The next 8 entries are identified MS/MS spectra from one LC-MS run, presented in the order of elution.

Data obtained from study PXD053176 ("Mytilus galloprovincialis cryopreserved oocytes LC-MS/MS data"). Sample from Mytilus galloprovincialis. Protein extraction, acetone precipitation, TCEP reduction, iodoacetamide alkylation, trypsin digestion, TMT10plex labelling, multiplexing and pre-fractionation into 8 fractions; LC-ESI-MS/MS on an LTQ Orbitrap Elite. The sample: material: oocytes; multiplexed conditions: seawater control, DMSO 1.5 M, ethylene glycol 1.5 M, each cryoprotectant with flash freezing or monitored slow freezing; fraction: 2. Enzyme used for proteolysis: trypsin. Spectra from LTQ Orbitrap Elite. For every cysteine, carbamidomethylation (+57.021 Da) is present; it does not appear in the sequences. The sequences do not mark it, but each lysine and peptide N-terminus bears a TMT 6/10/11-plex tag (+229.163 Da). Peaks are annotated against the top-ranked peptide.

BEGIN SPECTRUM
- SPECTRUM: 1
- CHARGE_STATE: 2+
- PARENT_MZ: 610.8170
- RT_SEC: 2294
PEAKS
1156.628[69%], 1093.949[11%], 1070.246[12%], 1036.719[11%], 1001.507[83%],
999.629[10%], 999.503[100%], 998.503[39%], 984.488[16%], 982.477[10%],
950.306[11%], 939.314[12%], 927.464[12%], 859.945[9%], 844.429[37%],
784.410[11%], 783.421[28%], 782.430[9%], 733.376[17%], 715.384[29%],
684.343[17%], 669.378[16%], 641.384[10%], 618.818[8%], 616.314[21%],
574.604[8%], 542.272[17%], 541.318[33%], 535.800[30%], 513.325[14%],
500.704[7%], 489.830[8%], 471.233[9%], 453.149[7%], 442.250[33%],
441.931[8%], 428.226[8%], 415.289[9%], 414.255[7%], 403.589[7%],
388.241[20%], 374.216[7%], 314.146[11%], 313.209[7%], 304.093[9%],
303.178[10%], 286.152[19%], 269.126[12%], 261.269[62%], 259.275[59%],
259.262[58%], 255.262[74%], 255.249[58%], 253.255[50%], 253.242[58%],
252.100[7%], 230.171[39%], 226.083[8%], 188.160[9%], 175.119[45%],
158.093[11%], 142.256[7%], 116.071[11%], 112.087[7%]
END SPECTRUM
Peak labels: {"112.09": "immonium R-NH3", "158.09": "y(1)-NH3", "175.12": "y(1)", "230.17": "whole tag", "286.15": "y(2)-NH3", "303.18": "y(2)", "374.22": "y(3)", "442.25": "b(2)-CH4SO", "471.23": "y(4)-NH3", "541.32": "b(3)-CH4SO", "616.31": "y(5)", "669.38": "b(4)-CH4SO", "715.38": "y(6)", "733.38": "b(4)", "783.42": "b(5)-CH4SO", "844.43": "y(7)"}
Likeliest peptide: M(+15.99)EVQNAQR 90%

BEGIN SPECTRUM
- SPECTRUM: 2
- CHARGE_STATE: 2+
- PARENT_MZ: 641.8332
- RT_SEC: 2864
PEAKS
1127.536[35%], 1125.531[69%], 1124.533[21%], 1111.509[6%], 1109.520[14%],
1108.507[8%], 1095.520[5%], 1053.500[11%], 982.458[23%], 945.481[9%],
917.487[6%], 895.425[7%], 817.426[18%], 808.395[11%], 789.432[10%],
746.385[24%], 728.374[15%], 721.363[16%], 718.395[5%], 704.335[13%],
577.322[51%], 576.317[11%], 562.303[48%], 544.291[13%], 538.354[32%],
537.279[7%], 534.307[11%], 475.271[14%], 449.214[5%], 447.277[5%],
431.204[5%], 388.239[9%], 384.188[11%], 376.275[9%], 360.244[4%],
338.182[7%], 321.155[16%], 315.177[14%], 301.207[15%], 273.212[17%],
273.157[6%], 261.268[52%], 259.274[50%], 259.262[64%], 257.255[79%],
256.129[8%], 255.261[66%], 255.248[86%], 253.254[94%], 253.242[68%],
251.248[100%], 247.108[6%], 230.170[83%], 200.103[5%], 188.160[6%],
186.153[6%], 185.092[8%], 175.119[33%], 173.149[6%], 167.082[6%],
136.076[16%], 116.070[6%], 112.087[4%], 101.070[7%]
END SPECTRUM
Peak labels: {"101.07": "immonium Q", "112.09": "immonium R-NH3", "136.08": "immonium Y", "175.12": "y(1)", "230.17": "whole tag", "256.13": "int(PSA)", "273.21": "a(1)", "301.21": "b(1)", "321.16": "y(2)-NH3", "338.18": "y(2)", "360.24": "a(2)", "384.19": "int(PSAQ)", "388.24": "b(2)", "447.28": "a(3)", "449.21": "y(3)-NH3", "475.27": "b(3)", "534.31": "a(4)", "537.28": "y(4)", "544.29": "b(4)-H2O", "562.30": "b(4)", "704.34": "y(6)-NH3", "718.40": "a(6)", "721.36": "y(6)", "728.37": "b(6)-H2O", "746.39": "b(6)", "789.43": "a(7)", "808.40": "y(7)", "817.43": "b(7)", "895.43": "y(8)", "917.49": "a(8)", "945.48": "b(8)", "982.46": "y(9)"}
Likeliest peptide: ASSSPSAQYR 99%

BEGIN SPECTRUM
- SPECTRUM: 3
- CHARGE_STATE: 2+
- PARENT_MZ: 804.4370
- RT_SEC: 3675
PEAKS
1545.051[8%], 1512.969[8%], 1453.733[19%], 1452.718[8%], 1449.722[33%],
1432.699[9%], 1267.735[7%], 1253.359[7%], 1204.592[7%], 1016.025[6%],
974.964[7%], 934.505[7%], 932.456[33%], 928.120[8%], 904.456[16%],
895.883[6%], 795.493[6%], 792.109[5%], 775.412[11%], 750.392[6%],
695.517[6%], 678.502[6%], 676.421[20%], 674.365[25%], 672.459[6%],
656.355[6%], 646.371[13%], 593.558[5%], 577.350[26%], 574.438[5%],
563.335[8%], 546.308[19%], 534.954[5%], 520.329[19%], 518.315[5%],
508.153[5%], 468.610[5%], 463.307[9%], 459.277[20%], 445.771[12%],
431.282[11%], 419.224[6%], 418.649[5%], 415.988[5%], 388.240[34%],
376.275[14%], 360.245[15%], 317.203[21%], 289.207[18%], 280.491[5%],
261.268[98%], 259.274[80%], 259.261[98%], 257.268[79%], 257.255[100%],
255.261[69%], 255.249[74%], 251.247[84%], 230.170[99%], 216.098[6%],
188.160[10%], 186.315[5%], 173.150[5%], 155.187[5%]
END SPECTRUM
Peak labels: {"230.17": "whole tag", "289.21": "a(1)", "317.20": "b(1)", "360.25": "a(2)", "376.28": "y(1)", "388.24": "b(2)", "431.28": "a(3)", "459.28": "b(3)", "463.31": "y(2)", "518.32": "a(4)", "520.33": "y(3)", "546.31": "b(4)", "577.35": "y(4)", "646.37": "a(5)", "656.36": "b(5)-H2O", "674.37": "b(5)", "676.42": "y(5)", "904.46": "a(7)", "932.46": "b(7)", "934.51": "y(7)"}
Likeliest peptide: SAASQEEVGGSK 99%

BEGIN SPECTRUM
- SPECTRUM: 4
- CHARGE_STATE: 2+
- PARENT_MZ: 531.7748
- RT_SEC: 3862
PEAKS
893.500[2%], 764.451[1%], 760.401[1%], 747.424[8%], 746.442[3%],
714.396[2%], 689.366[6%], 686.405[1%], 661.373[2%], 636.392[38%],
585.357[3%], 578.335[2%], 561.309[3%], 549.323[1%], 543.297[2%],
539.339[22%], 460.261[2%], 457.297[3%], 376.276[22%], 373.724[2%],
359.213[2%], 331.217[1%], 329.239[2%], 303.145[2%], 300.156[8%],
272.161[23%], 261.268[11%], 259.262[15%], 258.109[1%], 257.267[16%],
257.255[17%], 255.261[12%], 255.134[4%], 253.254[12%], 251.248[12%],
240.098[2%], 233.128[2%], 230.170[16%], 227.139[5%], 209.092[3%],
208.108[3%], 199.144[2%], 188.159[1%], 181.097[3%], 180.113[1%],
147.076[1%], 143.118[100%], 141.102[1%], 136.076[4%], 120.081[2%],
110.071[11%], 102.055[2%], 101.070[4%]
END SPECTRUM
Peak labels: {"101.07": "immonium Q", "102.06": "immonium E", "110.07": "immonium H", "120.08": "immonium F", "230.17": "whole tag", "303.15": "y(2)", "331.22": "a(1)", "359.21": "b(1)", "460.26": "b(2)", "543.30": "b(3)-H2O", "561.31": "b(3)", "661.37": "a(4)", "689.37": "b(4)", "760.40": "b(5)"}
Likeliest peptide: ETTQAHF 90%

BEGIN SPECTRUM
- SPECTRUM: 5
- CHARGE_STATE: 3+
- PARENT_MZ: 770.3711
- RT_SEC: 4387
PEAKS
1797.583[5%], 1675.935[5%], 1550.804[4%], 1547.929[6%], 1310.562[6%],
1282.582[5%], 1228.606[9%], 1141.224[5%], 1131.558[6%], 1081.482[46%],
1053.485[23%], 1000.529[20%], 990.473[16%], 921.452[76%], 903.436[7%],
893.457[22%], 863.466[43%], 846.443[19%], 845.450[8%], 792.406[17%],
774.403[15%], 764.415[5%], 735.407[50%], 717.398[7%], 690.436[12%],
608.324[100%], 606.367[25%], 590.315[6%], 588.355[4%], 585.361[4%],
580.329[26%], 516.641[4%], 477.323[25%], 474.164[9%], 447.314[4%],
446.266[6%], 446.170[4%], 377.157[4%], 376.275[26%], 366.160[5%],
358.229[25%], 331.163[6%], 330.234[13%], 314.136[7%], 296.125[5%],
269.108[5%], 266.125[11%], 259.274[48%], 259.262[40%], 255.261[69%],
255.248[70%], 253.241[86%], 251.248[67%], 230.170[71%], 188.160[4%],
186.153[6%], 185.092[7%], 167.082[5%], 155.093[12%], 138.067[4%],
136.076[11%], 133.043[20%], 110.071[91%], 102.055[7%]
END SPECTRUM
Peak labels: {"102.06": "immonium E", "110.07": "immonium H", "133.04": "immonium C(cam)", "136.08": "immonium Y", "167.08": "int(PS-H2O)", "185.09": "int(PS)", "230.17": "whole tag", "266.13": "int(HQ)", "269.11": "int(MH)", "296.13": "int(PSE-H2O)", "314.14": "int(PSE)", "330.23": "a(1)", "358.23": "b(1)", "366.16": "int(PMH)", "376.28": "y(1)", "474.16": "int(PSEC)", "477.32": "y(2)", "580.33": "a(3)", "588.36": "y(3)-H2O", "590.32": "b(3)-H2O", "606.37": "y(3)", "608.32": "b(3)", "717.40": "y(4)-H2O", "735.41": "y(4)", "764.42": "a(5)", "774.40": "b(5)-H2O", "792.41": "b(5)", "845.45": "y(5)-H2O", "846.44": "y(5)-NH3", "863.47": "y(5)", "893.46": "a(6)", "903.44": "b(6)-H2O", "921.45": "b(6)", "1000.53": "y(6)", "1053.49": "a(7)", "1081.48": "b(7)", "1131.56": "y(7)"}
Likeliest peptide: QSYPSECPMHQEETK 99%

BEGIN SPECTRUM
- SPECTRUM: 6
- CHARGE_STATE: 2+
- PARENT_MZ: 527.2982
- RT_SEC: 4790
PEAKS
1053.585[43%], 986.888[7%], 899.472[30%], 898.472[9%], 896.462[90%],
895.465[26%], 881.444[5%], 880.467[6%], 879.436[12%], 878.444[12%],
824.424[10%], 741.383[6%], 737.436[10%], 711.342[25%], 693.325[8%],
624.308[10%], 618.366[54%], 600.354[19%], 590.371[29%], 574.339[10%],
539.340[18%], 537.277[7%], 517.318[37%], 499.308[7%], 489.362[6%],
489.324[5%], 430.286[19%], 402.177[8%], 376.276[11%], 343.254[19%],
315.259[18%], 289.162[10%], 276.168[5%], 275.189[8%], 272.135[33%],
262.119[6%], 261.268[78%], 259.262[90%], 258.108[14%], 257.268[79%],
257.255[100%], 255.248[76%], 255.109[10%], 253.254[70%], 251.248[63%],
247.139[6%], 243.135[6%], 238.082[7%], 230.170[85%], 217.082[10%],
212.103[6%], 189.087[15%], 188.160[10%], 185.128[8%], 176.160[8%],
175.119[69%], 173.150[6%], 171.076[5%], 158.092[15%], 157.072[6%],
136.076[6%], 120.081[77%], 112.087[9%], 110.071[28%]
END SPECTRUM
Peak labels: {"112.09": "immonium R-NH3", "120.08": "immonium F", "158.09": "y(1)-NH3", "175.12": "y(1)", "230.17": "whole tag", "272.14": "y(2)-NH3", "289.16": "y(2)", "315.26": "a(1)", "343.25": "b(1)", "430.29": "b(2)", "489.32": "a(3)", "499.31": "b(3)-H2O", "517.32": "b(3)", "537.28": "y(4)", "590.37": "a(4)", "600.35": "b(4)-H2O", "618.37": "b(4)", "624.31": "y(5)", "693.33": "y(6)-H2O", "711.34": "y(6)", "1053.59": "prec"}
Likeliest peptide: LSSTFNR 99%

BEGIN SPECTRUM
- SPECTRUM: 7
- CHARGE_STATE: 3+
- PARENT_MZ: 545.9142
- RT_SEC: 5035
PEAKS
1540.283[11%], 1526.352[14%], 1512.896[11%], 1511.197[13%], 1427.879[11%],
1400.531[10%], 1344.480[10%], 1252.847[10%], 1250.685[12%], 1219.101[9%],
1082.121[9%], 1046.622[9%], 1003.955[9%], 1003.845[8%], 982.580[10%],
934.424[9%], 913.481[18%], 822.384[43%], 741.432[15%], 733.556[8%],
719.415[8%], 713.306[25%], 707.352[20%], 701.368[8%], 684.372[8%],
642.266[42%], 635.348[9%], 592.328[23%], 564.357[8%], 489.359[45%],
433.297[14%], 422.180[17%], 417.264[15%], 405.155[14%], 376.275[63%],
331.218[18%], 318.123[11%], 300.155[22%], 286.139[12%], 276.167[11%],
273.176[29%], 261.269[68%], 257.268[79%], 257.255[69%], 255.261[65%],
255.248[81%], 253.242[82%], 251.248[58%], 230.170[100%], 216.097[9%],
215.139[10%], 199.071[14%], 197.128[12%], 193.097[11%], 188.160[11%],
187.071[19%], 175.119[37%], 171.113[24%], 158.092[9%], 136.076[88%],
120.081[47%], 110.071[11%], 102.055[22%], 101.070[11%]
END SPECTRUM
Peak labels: {"120.08": "immonium F", "136.08": "immonium Y", "158.09": "y(1)-NH3", "175.12": "y(1)", "230.17": "whole tag", "318.12": "y(2)-NH3", "331.22": "b(1)", "405.16": "y(3)-NH3", "417.26": "a(2)", "422.18": "y(3)", "592.33": "b(3)", "642.27": "y(5)", "707.35": "b(4)", "713.31": "y(6)", "822.38": "b(5)"}
Likeliest peptide: TNFDDTAGYSCR 99%

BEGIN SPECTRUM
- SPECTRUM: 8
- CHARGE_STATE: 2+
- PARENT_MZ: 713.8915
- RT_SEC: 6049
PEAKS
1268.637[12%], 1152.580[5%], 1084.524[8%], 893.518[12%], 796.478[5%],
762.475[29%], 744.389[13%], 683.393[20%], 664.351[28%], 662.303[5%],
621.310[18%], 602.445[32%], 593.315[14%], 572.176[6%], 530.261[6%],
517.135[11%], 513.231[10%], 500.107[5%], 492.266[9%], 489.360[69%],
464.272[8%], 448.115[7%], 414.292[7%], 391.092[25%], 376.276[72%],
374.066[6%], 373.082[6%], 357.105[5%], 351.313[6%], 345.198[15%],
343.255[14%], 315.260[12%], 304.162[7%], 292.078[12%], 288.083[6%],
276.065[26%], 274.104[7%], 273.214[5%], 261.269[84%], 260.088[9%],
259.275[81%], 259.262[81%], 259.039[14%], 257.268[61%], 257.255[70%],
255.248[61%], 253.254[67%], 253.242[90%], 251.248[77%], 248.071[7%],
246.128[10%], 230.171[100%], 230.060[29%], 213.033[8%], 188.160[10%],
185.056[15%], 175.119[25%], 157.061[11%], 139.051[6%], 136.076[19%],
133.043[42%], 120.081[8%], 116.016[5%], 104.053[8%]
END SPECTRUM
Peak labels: {"175.12": "y(1)", "230.17": "whole tag", "304.16": "y(2)", "315.26": "a(1)", "343.26": "b(1)", "414.29": "b(2)", "513.23": "y(4)-NH3", "530.26": "y(4)", "683.39": "b(5)", "744.39": "y(6)", "796.48": "b(6)", "1084.52": "y(10)"}
Likeliest peptide: LAGPDLTPEER 90%